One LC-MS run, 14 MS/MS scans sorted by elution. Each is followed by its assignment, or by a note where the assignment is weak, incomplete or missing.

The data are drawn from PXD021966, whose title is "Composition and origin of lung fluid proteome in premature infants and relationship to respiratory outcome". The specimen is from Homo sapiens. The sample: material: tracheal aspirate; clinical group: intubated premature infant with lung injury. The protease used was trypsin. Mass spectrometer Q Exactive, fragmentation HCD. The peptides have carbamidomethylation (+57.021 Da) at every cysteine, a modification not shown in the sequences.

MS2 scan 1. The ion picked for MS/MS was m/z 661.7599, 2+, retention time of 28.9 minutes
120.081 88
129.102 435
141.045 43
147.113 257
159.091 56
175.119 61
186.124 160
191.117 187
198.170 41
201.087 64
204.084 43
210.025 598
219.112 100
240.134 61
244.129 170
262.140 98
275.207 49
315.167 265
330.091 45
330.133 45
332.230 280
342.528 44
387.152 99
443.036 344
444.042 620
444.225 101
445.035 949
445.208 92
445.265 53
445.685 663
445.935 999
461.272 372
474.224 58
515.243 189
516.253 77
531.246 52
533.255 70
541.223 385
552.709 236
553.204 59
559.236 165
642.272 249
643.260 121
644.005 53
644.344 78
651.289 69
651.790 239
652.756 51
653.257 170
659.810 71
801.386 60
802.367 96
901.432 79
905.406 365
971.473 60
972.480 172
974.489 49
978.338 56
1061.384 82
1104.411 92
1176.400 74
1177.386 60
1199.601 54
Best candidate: EAEDKEDDEDK - speculative, 30%; else another sequence or form - fair, 70%
What each peak is: y1 (147.113) | y2 (262.140) | b2 (201.087) | b3 (330.133) | b9 (1061.384) | b10 (1176.400) | y1-H2O (129.102) | y2-H2O (244.129) | y9-H2O^2 (552.709) | y9-NH3^2 (553.204) | parent-H2O^2 (652.756) | parent-NH3^2 (653.257)

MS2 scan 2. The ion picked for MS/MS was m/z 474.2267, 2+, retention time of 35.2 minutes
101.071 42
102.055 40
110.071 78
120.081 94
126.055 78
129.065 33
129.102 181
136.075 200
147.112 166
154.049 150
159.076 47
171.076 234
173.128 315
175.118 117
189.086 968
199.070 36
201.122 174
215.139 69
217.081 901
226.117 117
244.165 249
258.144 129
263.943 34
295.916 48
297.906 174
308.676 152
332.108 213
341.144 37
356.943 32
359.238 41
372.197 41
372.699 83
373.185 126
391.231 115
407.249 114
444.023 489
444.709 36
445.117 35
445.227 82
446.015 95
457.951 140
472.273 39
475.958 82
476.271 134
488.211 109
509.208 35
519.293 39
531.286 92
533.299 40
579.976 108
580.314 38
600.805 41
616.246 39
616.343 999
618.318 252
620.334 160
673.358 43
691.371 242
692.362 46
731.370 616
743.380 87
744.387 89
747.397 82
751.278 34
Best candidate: SEDPQFPK - firm, 99%
Protein: Sulfhydryl oxidase 1 (QSOX1, O00391)
What each peak is: y1 (147.112) | y2 (244.165) | y3 (391.231) | y4 (519.293) | y5 (616.343) | y5^2 (308.676) | y6 (731.370) | b2 (217.081) | b3 (332.108) | y1-H2O (129.102) | b2-H2O (199.070) | a2 (189.086) | int. PQ (226.117) | int. DPQ (341.144) | int. PQF (373.185) | int. DPQF (488.211) | imm. Q (101.071) | imm. E (102.055) | imm. F (120.081)

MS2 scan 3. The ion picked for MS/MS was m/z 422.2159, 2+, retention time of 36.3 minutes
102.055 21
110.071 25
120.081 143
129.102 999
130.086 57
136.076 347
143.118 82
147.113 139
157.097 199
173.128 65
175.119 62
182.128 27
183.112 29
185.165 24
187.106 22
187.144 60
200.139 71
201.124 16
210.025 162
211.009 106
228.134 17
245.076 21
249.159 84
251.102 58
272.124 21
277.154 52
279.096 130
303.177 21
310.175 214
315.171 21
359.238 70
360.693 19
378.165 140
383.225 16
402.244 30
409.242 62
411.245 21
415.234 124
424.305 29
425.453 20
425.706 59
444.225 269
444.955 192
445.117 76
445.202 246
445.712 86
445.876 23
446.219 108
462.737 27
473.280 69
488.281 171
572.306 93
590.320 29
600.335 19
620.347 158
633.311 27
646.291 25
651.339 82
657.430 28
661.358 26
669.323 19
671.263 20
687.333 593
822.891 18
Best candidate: GVDYVYK - firm, 98%
What each peak is: y1 (147.113) | y2 (310.175) | y3 (409.242) | y4 (572.306) | y5 (687.333) | b2 (157.097) | b3 (272.124) | y1-NH3 (130.086) | y5-H2O (669.323) | a2 (129.102) | int. DY-CO (251.102) | int. DY (279.096) | int. VDY (378.165) | imm. Y (136.076)

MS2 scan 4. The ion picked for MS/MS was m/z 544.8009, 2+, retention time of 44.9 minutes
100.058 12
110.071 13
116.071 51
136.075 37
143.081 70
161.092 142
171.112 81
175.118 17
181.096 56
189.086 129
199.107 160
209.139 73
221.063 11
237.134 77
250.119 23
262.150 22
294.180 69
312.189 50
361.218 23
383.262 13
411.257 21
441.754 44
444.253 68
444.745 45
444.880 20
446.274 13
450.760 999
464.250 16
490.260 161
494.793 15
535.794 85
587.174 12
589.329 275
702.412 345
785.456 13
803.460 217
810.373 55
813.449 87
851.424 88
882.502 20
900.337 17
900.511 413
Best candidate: STPTLVEVSR - firm, 99%
What each peak is: y1 (175.118) | y2 (262.150) | y3 (361.218) | y4 (490.260) | y5 (589.329) | y6 (702.412) | y7 (803.460) | y8 (900.511) | y8^2 (450.760) | b2 (189.086) | y7-H2O (785.456) | y8-H2O (882.502) | y8-H2O^2 (441.754) | a2 (161.092) | parent-H2O^2 (535.794) | int. TP-CO (171.112) | int. TP-H2O (181.096) | int. TP (199.107) | int. PTL-H2O (294.180) | int. PTL (312.189) | int. PTLV (411.257)

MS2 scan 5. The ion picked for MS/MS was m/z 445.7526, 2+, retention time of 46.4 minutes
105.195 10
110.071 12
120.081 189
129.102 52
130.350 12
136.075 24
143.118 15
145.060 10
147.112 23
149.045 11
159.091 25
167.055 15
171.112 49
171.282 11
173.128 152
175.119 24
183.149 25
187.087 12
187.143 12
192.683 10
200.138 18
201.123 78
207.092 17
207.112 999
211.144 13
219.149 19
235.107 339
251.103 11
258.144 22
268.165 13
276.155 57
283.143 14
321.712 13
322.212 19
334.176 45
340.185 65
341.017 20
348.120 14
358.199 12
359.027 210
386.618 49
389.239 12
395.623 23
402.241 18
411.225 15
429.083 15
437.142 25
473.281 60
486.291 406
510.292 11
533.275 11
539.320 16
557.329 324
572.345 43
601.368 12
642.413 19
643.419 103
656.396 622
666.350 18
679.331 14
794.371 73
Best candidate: SFVAPLEK - firm, 99%
Protein: Pigment epithelium-derived factor (SERPINF1, P36955)
What each peak is: y1 (147.112) | y2 (276.155) | y3 (389.239) | y4 (486.291) | y5 (557.329) | y6 (656.396) | b2 (235.107) | b3 (334.176) | y1-H2O (129.102) | y2-H2O (258.144) | y5-H2O (539.320) | a2 (207.112) | int. VA-CO (143.118) | int. VA (171.112) | int. PL-CO (183.149) | int. PL (211.144) | int. VAP (268.165) | int. PLE (340.185) | int. APLE (411.225) | imm. F (120.081)

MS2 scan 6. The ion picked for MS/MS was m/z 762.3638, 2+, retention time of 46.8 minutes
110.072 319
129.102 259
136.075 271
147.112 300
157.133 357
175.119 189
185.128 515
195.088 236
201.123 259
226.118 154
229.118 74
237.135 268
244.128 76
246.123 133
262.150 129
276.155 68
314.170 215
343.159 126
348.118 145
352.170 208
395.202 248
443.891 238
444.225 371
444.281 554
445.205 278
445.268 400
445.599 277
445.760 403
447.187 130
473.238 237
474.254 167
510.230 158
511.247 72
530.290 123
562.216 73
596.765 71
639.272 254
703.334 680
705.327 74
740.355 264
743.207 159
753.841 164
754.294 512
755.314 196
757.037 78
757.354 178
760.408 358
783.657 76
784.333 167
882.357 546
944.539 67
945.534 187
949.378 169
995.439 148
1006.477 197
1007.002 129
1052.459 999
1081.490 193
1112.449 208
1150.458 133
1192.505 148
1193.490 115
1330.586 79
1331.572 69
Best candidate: ALERGLQDEDGYR isolated at M+2 - firm, 99%
What each peak is: y1 (175.119) | y3 (395.202) | y4 (510.230) | y5 (639.272) | y6 (754.294) | y7 (882.357) | y8 (995.439) | y9 (1052.459) | b2 (185.128) | b3 (314.170) | b12-NH3 (1330.586) | a2 (157.133) | imm. Y (136.075)

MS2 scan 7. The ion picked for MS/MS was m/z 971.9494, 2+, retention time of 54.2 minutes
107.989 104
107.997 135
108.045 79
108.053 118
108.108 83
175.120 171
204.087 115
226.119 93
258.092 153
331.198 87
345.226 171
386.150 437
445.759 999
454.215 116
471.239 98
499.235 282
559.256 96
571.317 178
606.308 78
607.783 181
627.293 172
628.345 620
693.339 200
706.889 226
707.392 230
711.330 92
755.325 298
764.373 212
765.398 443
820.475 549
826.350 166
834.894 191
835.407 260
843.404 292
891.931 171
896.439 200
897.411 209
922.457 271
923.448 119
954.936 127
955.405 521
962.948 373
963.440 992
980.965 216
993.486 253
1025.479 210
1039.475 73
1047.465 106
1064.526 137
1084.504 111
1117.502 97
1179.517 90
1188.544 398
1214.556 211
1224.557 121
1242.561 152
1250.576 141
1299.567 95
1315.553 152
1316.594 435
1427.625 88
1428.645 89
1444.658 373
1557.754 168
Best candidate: CPQLQQYEMHGPEGLR - firm, 99%
Protein: Alpha-2-macroglobulin (A2M, P01023)
What each peak is: y1 (175.120) | y3 (345.226) | y5 (571.317) | y6 (628.345) | y7 (765.398) | y8 (896.439) | y9 (1025.479) | y10 (1188.544) | y11 (1316.594) | y12 (1444.658) | y13 (1557.754) | y14^2 (843.404) | y15^2 (891.931) | b2 (258.092) | b3 (386.150) | b4 (499.235) | b5 (627.293) | b8 (1047.465) | b10 (1315.553) | y11-NH3 (1299.567) | y12-NH3 (1427.625) | y14-NH3^2 (834.894) | a4 (471.239) | parent-H2O^2 (962.948) | parent-NH3^2 (963.440) | int. PQ (226.119)

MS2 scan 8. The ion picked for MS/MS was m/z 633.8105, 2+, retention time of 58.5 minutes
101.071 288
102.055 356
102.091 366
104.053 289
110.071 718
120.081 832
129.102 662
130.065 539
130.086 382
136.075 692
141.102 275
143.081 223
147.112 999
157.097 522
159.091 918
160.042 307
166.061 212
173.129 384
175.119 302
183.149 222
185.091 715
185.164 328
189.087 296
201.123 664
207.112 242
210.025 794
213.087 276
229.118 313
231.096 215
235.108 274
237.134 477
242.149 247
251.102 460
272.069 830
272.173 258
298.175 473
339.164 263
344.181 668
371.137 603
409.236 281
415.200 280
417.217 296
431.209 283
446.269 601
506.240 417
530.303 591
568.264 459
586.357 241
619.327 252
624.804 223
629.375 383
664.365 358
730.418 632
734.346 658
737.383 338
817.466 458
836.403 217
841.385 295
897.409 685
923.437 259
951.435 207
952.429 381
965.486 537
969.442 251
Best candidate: SPLQCIHSPDL - firm, 99%
Protein: Pulmonary surfactant-associated protein B (SFTPB, P07988)
What each peak is: y3 (344.181) | y4 (431.209) | y7 (841.385) | y8 (969.442) | b2 (185.091) | b3 (298.175) | b7 (836.403) | b8 (923.437) | y2-H2O (229.118) | y8-H2O (951.435) | a2 (157.097) | parent-H2O^2 (624.804) | imm. Q (101.071) | imm. H (110.071)

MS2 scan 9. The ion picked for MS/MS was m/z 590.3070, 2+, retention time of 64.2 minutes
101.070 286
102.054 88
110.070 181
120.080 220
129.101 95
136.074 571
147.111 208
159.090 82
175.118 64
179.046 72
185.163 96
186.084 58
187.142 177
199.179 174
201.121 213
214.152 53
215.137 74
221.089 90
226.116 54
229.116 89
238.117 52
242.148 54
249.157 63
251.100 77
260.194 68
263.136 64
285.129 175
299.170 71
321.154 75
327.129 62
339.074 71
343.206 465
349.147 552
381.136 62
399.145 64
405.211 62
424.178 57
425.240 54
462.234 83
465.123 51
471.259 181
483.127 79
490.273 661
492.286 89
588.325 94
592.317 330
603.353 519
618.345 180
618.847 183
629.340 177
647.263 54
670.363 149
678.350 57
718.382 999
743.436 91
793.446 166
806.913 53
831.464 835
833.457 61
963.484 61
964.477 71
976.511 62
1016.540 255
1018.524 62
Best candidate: YGQLDIFPAR - firm, 99%
Protein: Mucin-1 (MUC1, P15941)
What each peak is: y1 (175.118) | y3 (343.206) | y4 (490.273) | y5 (603.353) | y6 (718.382) | y7 (831.464) | y9 (1016.540) | b2 (221.089) | b3 (349.147) | b4 (462.234) | y8-H2O^2 (471.259) | a3 (321.154) | int. GQ (186.084) | int. LD-CO (201.121) | int. QL-CO (214.152) | int. LD (229.116) | int. QL (242.148) | int. GQL (299.170) | imm. Q (101.070) | imm. F (120.080) | imm. Y (136.074)

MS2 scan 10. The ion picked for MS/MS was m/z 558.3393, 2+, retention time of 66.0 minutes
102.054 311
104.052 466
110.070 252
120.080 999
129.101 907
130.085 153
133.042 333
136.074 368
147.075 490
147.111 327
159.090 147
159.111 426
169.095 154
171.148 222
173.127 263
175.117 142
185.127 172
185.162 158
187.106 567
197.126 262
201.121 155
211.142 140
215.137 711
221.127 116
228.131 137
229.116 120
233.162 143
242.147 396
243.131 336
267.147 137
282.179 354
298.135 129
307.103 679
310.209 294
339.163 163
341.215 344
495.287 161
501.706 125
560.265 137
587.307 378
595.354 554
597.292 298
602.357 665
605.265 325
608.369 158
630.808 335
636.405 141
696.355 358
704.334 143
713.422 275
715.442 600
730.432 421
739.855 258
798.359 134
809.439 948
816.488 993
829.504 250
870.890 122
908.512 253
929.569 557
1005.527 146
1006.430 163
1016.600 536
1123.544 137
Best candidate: VSLTLNLVTR - firm, 99%
Protein: Polymeric immunoglobulin receptor (PIGR, P01833)
What each peak is: y1 (175.117) | y5 (602.357) | y6 (715.442) | y7 (816.488) | y8 (929.569) | y9 (1016.600) | b2 (187.106) | b2-H2O (169.095) | b3-H2O (282.179) | a2 (159.111) | int. LNL (341.215)

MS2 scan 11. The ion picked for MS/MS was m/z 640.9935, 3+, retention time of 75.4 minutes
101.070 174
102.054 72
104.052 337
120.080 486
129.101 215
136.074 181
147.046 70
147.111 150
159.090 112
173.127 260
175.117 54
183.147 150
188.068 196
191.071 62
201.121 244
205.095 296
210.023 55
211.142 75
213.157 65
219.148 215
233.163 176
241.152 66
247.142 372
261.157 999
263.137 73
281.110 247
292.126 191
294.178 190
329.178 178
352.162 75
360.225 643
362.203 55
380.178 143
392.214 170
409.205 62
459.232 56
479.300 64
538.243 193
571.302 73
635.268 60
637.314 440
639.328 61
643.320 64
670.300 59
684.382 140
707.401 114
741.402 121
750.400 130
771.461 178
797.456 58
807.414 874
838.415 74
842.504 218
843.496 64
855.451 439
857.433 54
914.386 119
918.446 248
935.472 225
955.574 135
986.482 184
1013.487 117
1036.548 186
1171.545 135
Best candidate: KLEAELGNMQGLVEDFK - firm, 99%
Protein: Keratin, type II cytoskeletal 8 (KRT8, P05787)
What each peak is: y1 (147.111) | y2 (294.178) | y3 (409.205) | y4 (538.243) | y5 (637.314) | y6 (750.400) | y7 (807.414) | y8 (935.472) | b5 (571.302) | b6 (684.382) | b7 (741.402) | b8 (855.451) | b9 (986.482) | b11 (1171.545) | y1-H2O (129.101) | y8-NH3 (918.446) | y8-H2O^2 (459.232) | b7-H2O^2 (362.203) | b8-NH3 (838.415) | imm. Q (101.070) | imm. E (102.054) | imm. M (104.052) | imm. F (120.080)

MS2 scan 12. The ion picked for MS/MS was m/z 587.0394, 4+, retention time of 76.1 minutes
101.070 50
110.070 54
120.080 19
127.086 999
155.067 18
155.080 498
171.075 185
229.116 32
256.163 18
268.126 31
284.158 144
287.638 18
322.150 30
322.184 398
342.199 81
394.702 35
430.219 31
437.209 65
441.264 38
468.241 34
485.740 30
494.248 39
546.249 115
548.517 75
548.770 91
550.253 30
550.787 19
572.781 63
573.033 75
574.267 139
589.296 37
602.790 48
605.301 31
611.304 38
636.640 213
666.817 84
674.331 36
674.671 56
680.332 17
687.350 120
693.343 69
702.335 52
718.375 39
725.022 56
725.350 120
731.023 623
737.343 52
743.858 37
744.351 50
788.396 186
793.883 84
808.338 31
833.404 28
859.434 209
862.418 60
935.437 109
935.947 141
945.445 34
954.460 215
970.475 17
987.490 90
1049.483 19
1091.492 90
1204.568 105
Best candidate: GPP[Oxidation]GLP[Oxidation]AHLDEELQATLHDFR - tentative, 55%; else GPP[Oxidation]GLPAH[Oxidation]LDEELQATLHDFR - speculative, 10%; else GP[Oxidation]PGLP[Oxidation]AHLDEELQATLHDFR - speculative, 5%; else another sequence or form - speculative, 30%
Same sequence; the site is what is uncertain.
What each peak is (best match): y2 (322.184) | y3 (437.209) | y4 (574.267) | y4^2 (287.638) | y5 (687.350) | y6 (788.396) | y6^2 (394.702) | y7 (859.434) | y7^2 (430.219) | y9^2 (550.787) | y12^2 (737.343) | y13^2 (793.883) | y14^2 (862.418) | y16^2 (954.460) | y16^3 (636.640) | y17^3 (674.331) | y18^3 (693.343) | y19^3 (731.023) | y19^4 (548.517) | y20^4 (572.781) | b2 (155.080) | b3 (268.126) | b10 (987.490) | b10^2 (494.248) | b14^2 (743.858) | y8-NH3 (970.475) | y8-NH3^2 (485.740) | y16-H2O^2 (945.445) | a2 (127.086) | int. P[Oxidation]G (171.075) | int. LD (229.116) | int. P[Oxidation]GL (284.158) | int. P[Oxidation]AH (322.150) | int. P[Oxidation]GLP[Oxidation]A (468.241) | int. P[Oxidation]AHLD (550.253) | int. P[Oxidation]GLP[Oxidation]AH (605.301) | imm. Q (101.070) | imm. H (110.070) | imm. F (120.080) | y19^4+i (548.770) | y20^4+i (573.033) | y17^3+i (674.671)

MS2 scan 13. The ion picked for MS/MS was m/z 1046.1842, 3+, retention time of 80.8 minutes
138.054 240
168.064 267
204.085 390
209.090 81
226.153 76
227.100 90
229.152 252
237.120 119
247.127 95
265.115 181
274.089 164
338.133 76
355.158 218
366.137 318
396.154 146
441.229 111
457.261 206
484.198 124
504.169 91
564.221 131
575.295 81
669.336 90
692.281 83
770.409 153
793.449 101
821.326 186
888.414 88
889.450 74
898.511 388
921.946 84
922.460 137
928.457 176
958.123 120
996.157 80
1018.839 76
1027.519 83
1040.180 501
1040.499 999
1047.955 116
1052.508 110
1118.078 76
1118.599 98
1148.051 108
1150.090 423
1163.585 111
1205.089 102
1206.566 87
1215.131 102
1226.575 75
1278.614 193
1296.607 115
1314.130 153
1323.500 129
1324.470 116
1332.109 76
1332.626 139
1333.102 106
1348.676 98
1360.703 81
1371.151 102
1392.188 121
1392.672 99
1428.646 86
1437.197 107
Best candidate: QPEPEQEP[Oxidation]GMSDPLPKPLRDPLPDPLLD - tentative, 45%; else QPEPEQEPGM[Oxidation]SDPLPKPLRDPLPDPLLD - tentative, 45%
Same sequence; the site is what is uncertain.
Protein: Pulmonary surfactant-associated protein B (SFTPB, P07988)
What each peak is (best match): y2 (247.127) | y4 (457.261) | y6 (669.336) | y14^2 (793.449) | y16^2 (898.511) | y21^2 (1150.090) | b3 (355.158) | b2-NH3 (209.090) | b3-NH3 (338.133) | b5-NH3 (564.221) | b6-NH3 (692.281) | b7-NH3 (821.326) | b12-H2O (1323.500) | b26-NH3^2 (1437.197) | parent-H2O^3 (1040.180) | parent-NH3^3 (1040.499) | int. EPEQ (484.198) | int. P[Oxidation]GMSD (504.169)

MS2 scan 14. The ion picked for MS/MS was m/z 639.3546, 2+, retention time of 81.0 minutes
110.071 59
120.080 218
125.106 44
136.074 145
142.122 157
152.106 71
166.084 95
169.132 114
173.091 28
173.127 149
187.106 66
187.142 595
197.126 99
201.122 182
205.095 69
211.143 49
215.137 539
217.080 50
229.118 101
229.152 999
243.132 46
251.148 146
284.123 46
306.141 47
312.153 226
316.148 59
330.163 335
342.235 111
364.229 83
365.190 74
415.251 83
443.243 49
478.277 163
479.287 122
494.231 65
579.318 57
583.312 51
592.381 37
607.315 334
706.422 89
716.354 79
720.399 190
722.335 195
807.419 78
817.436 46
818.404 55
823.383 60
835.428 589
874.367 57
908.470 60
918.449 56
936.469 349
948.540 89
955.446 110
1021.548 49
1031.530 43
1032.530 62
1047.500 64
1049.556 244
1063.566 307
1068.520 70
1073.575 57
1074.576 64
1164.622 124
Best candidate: TIDELAFKIDL - speculative, 35%; else another sequence or form - fair, 65%
What each peak is: y6 (706.422) | y8 (948.540) | y9 (1063.566) | b2 (215.137) | b3 (330.163) | y2-H2O (229.118) | b2-H2O (197.126) | b3-H2O (312.153) | a2 (187.142) | imm. F (120.080)